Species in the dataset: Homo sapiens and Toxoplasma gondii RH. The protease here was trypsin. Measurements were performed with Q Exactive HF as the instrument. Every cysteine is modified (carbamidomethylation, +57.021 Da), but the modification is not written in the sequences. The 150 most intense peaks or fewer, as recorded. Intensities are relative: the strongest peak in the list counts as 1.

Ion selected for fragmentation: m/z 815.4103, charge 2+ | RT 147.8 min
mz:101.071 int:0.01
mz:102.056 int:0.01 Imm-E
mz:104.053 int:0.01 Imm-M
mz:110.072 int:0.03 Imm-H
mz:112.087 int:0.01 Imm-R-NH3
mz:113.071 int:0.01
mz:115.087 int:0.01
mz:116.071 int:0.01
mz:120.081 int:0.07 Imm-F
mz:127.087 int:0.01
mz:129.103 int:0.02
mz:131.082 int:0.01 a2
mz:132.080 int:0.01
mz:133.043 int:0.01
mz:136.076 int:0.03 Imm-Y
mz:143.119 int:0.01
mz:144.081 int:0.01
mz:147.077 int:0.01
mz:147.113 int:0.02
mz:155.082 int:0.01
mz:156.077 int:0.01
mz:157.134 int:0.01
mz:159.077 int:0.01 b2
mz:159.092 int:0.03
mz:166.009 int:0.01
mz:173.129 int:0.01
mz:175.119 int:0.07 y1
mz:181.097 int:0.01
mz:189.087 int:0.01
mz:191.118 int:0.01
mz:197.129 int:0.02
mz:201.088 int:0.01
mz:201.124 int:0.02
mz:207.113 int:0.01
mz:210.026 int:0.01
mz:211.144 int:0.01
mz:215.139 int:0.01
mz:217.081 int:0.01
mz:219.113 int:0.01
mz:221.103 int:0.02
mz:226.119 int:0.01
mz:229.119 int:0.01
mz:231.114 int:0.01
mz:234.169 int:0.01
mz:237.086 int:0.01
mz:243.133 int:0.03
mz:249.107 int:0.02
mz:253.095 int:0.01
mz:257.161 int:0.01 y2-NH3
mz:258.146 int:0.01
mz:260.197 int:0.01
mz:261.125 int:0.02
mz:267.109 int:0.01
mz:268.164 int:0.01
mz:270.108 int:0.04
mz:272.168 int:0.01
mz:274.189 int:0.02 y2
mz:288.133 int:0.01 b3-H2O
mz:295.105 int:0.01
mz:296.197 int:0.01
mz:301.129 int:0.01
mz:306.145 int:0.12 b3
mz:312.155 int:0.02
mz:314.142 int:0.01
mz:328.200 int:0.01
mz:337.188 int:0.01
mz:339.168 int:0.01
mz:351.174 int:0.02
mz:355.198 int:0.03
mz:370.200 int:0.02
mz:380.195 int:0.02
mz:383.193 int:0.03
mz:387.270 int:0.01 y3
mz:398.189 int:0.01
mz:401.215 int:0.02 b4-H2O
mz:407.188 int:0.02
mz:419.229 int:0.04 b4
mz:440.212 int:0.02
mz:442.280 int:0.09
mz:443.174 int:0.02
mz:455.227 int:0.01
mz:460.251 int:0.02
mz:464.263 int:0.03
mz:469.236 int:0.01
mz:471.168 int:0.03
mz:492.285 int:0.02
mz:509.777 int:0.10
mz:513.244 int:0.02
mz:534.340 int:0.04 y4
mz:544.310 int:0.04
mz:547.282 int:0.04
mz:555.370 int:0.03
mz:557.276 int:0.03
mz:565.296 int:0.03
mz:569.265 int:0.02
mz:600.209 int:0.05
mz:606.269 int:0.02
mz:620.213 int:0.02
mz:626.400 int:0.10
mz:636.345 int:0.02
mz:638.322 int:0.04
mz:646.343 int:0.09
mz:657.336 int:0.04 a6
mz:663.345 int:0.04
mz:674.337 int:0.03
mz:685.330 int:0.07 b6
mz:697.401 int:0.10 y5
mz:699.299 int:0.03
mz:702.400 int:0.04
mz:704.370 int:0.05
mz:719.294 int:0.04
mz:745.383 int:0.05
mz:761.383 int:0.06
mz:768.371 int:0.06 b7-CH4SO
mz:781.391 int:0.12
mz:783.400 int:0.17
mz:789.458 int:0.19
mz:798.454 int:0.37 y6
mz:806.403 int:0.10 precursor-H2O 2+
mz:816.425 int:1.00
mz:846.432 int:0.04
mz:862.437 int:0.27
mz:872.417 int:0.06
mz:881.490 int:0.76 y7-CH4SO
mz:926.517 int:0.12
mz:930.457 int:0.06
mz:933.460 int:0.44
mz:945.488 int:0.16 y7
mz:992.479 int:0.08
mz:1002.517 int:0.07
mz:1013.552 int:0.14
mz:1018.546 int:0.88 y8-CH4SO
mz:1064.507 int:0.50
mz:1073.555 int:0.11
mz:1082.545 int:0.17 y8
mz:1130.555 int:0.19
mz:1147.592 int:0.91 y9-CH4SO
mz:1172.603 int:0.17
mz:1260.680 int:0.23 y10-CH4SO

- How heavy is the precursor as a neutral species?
  Evaluating 2 × (m/z − 1.00728) gives 1628.806 Da.

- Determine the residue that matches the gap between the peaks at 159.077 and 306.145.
  A residue mass of 147.068, that of phenylalanine (F), matches the observed gap of 147.068.

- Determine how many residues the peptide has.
  Length: 13 residues.

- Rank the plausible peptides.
  SAFLEHM(+15.99)TYFLVR
Confidence: almost certain

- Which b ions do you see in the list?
  b2, b3, b4 and b6.

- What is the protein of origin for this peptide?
  Uncharacterized protein (TGVEG_268835, V4ZS66, Toxoplasma gondii), residues 464 to 476 (not unique: other genes encoding it, 1).

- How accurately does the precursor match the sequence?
  From the calculated m/z, 815.4083, an error of +2.4 ppm follows.